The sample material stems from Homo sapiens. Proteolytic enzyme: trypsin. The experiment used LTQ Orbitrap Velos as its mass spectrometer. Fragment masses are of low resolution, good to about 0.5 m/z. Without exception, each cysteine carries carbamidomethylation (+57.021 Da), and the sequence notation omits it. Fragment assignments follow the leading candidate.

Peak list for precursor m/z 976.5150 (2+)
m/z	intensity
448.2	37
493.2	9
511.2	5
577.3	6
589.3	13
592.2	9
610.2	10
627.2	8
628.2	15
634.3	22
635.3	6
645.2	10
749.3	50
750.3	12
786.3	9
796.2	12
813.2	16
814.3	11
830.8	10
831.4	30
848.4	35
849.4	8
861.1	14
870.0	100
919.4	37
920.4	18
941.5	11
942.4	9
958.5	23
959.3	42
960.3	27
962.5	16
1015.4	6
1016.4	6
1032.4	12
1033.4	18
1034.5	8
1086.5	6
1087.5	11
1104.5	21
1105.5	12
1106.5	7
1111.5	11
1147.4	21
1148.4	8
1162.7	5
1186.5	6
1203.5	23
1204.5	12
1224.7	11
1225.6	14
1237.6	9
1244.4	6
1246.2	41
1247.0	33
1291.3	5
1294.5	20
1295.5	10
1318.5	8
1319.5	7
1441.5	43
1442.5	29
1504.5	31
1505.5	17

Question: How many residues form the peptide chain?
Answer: 18 amino acid residues.

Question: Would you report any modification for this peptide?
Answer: Yes, namely a heavy SILAC label on R18.

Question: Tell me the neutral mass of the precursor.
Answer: 1951.015 Da, calculated as (m/z − 1.00728) × 2.

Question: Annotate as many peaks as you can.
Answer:
* 448.2 = y4
* 493.2 = b5-H2O
* 511.2 = b5
* 577.3 = y5
* 634.3 = y6
* 635.3 = y6 13C
* 749.3 = y7
* 750.3 = y7 13C
* 848.4 = y8
* 849.4 = y8 13C
* 870.0 = y16^2
* 919.4 = y9
* 920.4 = b8
* 1016.4 = b9-NH3
* 1032.4 = y10
* 1033.4 = b9
* 1034.5 = b9 13C
* 1086.5 = b10-H2O
* 1087.5 = b10-NH3
* 1104.5 = b10
* 1105.5 = b10 13C
* 1147.4 = y11
* 1148.4 = y11 13C
* 1186.5 = b11-NH3
* 1203.5 = b11
* 1204.5 = b11 13C
* 1294.5 = y12
* 1295.5 = y12 13C
* 1318.5 = b12
* 1319.5 = b12 13C
* 1441.5 = y13
* 1442.5 = y13 13C

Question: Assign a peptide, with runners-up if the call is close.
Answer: VNPTVFFDIAVDGEPLGR[Label:13C(6)], probability 99%

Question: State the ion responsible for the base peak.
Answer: At m/z 870.0 the ion is y16^2, which denotes the last 16 residues (PTVFFDIAVDGEPLGR), charge 2+.

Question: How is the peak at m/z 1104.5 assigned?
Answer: The signal at m/z 1104.5 corresponds to b10, namely the first 10 residues (VNPTVFFDIA), charge 1+.

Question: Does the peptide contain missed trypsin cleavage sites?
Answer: No site was missed.

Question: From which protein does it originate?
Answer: Peptidyl-prolyl cis-trans isomerase A (PPIA, P62937), residues 2 to 19.